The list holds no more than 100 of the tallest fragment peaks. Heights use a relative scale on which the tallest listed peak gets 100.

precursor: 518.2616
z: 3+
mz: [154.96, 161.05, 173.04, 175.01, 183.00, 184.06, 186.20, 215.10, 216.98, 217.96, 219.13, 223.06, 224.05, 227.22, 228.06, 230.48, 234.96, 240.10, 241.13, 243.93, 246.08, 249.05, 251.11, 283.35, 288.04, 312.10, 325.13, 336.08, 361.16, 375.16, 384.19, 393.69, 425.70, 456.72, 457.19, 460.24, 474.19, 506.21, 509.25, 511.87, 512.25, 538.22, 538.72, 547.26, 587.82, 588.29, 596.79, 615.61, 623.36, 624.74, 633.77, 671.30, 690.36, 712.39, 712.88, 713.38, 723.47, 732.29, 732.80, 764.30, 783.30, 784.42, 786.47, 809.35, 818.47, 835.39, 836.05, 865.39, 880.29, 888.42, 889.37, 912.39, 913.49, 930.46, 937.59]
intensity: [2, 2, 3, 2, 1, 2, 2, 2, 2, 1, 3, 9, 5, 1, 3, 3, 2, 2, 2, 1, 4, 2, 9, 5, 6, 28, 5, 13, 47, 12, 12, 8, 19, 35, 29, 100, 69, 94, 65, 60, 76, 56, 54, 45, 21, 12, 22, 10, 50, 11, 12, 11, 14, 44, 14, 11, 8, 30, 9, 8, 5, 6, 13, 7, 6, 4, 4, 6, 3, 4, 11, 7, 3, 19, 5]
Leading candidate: IRVNTSDGSYVDRA [secure, 99%]
PTMs: none | Molecular formula: C64H105N21O24 | Precursor error: -0.7 ppm | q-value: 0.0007 | From protein: Elongation factor P (efp, A0A1E7YMT0) | Organism: Acidithiobacillus caldus | Observed mass: 1551.763 Da | Order not fixed by the main ion series: I1-S6, G8-S9
Interpreted peaks: y2 +RA (246.08), y3 +D (361.16), y4 +V (460.24), y5 +Y (623.36), y5^2 (312.10), y7^2 +GS (384.19), b6 (671.30), b7 +D (786.47), b7^2 (393.69), b9 +GS (930.46), b10^2 +Y (547.26), b11^2 +V (596.79), b13^2 +DR (732.29), y7-H2O^2 (375.16), y8-NH3 (865.39), b9-H2O^2 (456.72), b10-H2O^2 (538.22), b11-H2O^2 (587.82), b13-H2O^2 (723.47), y12-NH3^2 or y12-H2O^2 (633.77), prec-H2O^3 (512.25)

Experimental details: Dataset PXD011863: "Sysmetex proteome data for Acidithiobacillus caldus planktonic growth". The specimen is from Acidithiobacillus caldus. Sample details: material: planktonic cells. The peptides result from digestion with trypsin. Analysis was carried out on LTQ Orbitrap Elite. MS2 resolution: low (0.5 m/z tolerance).